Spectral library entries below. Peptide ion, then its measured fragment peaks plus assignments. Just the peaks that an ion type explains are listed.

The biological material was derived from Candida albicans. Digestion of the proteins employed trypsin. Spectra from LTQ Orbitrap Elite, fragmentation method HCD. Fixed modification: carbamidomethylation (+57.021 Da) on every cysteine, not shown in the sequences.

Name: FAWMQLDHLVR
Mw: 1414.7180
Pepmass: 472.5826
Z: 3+
mz: [101.072, 104.054, 110.072, 120.082, 158.093, 159.093, 175.120, 191.119, 219.115, 230.131, 251.151, 258.127, 260.108, 274.189, 387.273, 431.750, 432.247, 506.274, 524.334, 590.803, 639.364, 752.446, 880.506, 1011.545]
intensity: [57, 45, 134, 999, 28, 231, 124, 125, 33, 32, 28, 45, 28, 32, 32, 21, 42, 23, 119, 36, 51, 79, 77, 56]
ann: ["Q immonium", "M immonium", "H immonium", "F immonium", "y1-NH3", "W immonium", "y1", "a2", "b2", "internal-AW-CO", "internal-HL", "internal-AW", "internal-MQ", "y2", "y3", "y7-H2O^2+", "y7-NH3^2+", "y8^2+", "y4", "y9-NH3^2+", "y5", "y6", "y7", "y8"]
Conf.: 99%

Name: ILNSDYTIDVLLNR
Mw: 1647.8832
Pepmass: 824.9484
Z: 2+
mz: [136.077, 175.120, 199.182, 227.177, 385.223, 515.333, 614.406, 729.428, 789.381, 842.514, 943.563, 1106.625, 1221.656, 1308.687, 1422.730]
intensity: [999, 409, 527, 408, 224, 130, 268, 302, 161, 255, 341, 287, 176, 266, 271]
ann: ["Y immonium", "y1", "a2", "b2", "y3-NH3", "y4", "y5", "y6", "b7-H2O", "y7", "y8", "y9", "y10", "y11", "y12"]
Conf.: 90%

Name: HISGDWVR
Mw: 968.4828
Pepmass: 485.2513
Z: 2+
mz: [110.072, 158.093, 159.093, 173.130, 175.120, 201.125, 223.156, 251.151, 257.162, 260.089, 446.171, 460.269, 632.316, 719.351, 832.435]
intensity: [999, 27, 72, 54, 180, 37, 712, 252, 32, 22, 34, 226, 41, 578, 265]
ann: ["H immonium", "y1-NH3", "W immonium", "internal-IS-CO", "y1", "internal-IS", "a2", "b2", "y2-NH3", "internal-SGD", "internal-SGDW", "y3", "y5", "y6", "y7"]
Conf.: 99%

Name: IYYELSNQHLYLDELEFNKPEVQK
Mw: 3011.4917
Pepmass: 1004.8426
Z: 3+
mz: [110.072, 120.082, 129.103, 130.087, 136.076, 147.114, 227.103, 249.161, 258.146, 265.120, 275.172, 277.156, 293.115, 299.140, 326.173, 327.135, 374.249, 406.197, 440.219, 456.179, 569.264, 600.340, 728.442, 842.480, 989.551, 1118.592, 1148.547, 1166.086, 1166.592, 1222.621, 1231.681, 1287.173, 1360.689, 1368.694, 1475.750, 1588.825, 1751.901]
intensity: [93, 183, 324, 98, 999, 165, 89, 721, 93, 65, 80, 474, 159, 101, 77, 78, 70, 61, 111, 85, 123, 404, 76, 88, 146, 100, 80, 92, 162, 125, 59, 54, 86, 111, 57, 61, 62]
ann: ["H immonium", "F immonium", "y1-H2O", "y1-NH3", "Y immonium", "y1", "internal-PE", "a2", "y2-NH3", "internal-YE-CO", "y2", "b2", "internal-YE", "internal-YY-CO", "internal-PEV", "internal-YY", "y3", "internal-YEL", "b3", "internal-YYE", "b4", "y5", "y6", "y7", "y8", "y9", "b9", "y19^2+", "y19^2+ 13C", "y20^2+", "y10", "y21^2+", "b22-H2O^2+", "y22^2+", "y12", "y13", "y14"]
Conf.: 99%